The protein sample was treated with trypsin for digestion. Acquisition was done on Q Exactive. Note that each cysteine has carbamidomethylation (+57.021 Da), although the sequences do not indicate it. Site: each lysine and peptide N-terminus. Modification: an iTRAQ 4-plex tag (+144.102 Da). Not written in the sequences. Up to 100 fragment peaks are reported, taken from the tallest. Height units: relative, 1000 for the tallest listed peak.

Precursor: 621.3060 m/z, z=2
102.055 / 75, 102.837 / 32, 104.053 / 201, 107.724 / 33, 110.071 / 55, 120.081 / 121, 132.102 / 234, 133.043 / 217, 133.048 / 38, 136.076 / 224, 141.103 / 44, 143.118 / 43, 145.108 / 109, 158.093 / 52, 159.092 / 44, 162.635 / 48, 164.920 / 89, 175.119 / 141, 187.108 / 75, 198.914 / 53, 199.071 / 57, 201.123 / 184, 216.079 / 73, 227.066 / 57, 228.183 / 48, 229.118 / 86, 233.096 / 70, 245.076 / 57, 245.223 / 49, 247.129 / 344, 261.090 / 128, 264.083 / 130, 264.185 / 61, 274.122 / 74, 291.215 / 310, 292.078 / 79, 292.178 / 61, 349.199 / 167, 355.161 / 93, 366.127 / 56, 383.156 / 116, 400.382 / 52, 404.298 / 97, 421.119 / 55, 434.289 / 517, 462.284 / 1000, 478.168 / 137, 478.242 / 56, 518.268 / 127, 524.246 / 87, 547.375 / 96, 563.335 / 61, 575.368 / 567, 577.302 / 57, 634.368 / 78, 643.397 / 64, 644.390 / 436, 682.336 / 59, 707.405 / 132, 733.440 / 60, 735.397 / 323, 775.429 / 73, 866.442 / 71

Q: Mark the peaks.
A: 132.10: y1 +L | 247.13: y2 +D | 292.18: b1 +F | 349.20: b2 +G | 462.28: b3 +I | 575.37: b4 +I | 735.40: b5 +C | 866.44: b6 +M | 229.12: y2-H2O | 264.19: a1 | 434.29: a3 | 547.38: a4 | 707.41: a5 | 227.07: int(ED-H2O) | 233.10: int(ME-CO) | 245.08: int(ED) | 261.09: int(ME) | 264.08: int(CM-CO) | 274.12: int(IC) | 292.08: int(CM) | 421.12: int(CME) | 102.06: imm. E | 104.05: imm. M | 120.08: imm. F | 133.04: imm. C(cam) | 145.11: cleaved tag

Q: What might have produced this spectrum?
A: FGIICMEDL (prob. 0.99)

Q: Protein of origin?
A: Large ribosomal subunit protein uL30 (Rpl7, P14148), residues 204 to 212.

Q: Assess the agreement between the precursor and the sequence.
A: Calculated m/z: 621.3050; error: +1.7 ppm.